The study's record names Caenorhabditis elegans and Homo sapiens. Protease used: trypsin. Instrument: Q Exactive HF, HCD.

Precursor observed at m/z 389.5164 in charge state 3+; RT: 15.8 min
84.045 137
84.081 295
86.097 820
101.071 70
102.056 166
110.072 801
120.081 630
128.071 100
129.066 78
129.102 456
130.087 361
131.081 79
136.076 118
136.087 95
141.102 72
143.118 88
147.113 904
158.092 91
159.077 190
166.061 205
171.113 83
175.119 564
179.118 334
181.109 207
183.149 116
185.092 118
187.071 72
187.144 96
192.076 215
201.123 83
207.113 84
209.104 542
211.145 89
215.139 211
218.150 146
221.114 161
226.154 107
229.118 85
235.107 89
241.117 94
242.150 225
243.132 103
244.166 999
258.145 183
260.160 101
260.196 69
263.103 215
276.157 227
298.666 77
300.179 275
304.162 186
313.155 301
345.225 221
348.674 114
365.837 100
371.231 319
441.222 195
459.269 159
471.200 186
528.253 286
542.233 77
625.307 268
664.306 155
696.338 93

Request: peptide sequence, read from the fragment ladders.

The precursor ion at m/z 389.5164 carries charge 3+, so its neutral mass is 1165.527 Da.

Starting from water plus a proton (19.018), the y series reads from the C-terminus:
y1 175.119: +156.101 = R
y2 304.162: +129.043 = E
y3 441.222: +137.060 = H
y4 528.253: +87.031 = S
y5 625.307: +97.054 = P
y6 696.338: +71.031 = A
Subtract the last y ion from the whole peptide (MH+): 470.20 = a gap, not read here

b ions in order from the N-terminus, measured from a proton (1.007):
b2 209.104: +208.097 = a gap (could be A + H, in either order)
b4 471.200: +262.096 = a gap (could be D + F, or M + M, in either order)
b5 542.233: +71.033 = A

These singly charged ions give only part of the sequence: [208.097 Da][262.096 Da]APSHER.

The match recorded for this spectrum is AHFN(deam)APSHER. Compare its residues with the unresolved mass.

AH weighs 208.096, for the gap of 208.097.
FN(deam) weighs 262.095, for the gap of 262.096.
Calculated mass 1165.526 Da; observed 1165.527 Da.

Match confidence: confident
Marked peaks:
84.045 immonium E-H2O
102.056 immonium E
110.072 immonium H
120.081 immonium F
158.092 y1-NH3
175.119 y1
181.109 a2
209.104 b2
221.114 y3++
304.162 y2
313.155 y5++
348.674 y6++
365.837 y9+++
441.222 y3
471.200 b4
528.253 y4
542.233 b5
625.307 y5
696.338 y6